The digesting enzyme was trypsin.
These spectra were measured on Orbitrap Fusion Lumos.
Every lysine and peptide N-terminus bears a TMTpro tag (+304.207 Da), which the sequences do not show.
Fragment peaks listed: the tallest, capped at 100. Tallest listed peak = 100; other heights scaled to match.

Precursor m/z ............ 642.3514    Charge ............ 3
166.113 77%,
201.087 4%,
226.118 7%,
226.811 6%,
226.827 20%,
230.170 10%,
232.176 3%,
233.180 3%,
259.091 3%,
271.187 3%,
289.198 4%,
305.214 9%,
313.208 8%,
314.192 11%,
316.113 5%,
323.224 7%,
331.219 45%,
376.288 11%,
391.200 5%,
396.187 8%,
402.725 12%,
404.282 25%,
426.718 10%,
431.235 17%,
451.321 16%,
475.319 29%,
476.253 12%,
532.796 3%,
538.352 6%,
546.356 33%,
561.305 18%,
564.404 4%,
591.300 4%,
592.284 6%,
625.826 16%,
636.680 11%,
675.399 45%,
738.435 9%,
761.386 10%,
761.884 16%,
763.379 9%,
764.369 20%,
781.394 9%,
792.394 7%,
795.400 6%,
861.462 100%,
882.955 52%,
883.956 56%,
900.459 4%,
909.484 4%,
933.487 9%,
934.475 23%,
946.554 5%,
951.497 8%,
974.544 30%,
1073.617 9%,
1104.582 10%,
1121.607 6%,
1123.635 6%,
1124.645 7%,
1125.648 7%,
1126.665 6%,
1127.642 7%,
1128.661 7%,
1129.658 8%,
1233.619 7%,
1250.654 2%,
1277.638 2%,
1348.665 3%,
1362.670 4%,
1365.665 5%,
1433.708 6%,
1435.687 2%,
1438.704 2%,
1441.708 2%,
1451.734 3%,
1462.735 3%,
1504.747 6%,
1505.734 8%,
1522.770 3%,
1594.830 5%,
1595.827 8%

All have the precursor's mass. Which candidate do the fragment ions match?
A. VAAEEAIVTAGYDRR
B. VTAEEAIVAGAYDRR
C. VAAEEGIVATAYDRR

The answer is C.

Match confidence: confident, 99%
What each peak is:
166.113: y2(2+)
201.087: int AE
259.091: int EE
305.214: whole tag
313.208: y2-18
314.192: y2-17
316.113: int EEG
331.219: y2
376.288: a1
391.200: y6(2+)
404.282: b1
426.718: y7(2+)
475.319: b2
476.253: y8(2+)
532.796: y9(2+)
546.356: b3
561.305: y10(2+)
591.300: y4-18
592.284: y4-17
625.826: y11(2+)
636.680: parent-17(3+)
675.399: b4
761.386: y14(2+)
761.884: y14(2+) isotope
763.379: y6-18
764.369: y6-17
781.394: y6
861.462: b6
933.487: y8-18
934.475: y8-17
946.554: a7
951.497: y8
974.544: b7
1073.617: b8
1104.582: y10-17
1121.607: y10
1233.619: y11-17
1250.654: y11
1362.670: y12-17
1433.708: y13-17
1504.747: y14-17
1594.830: b13
1595.827: b13 isotope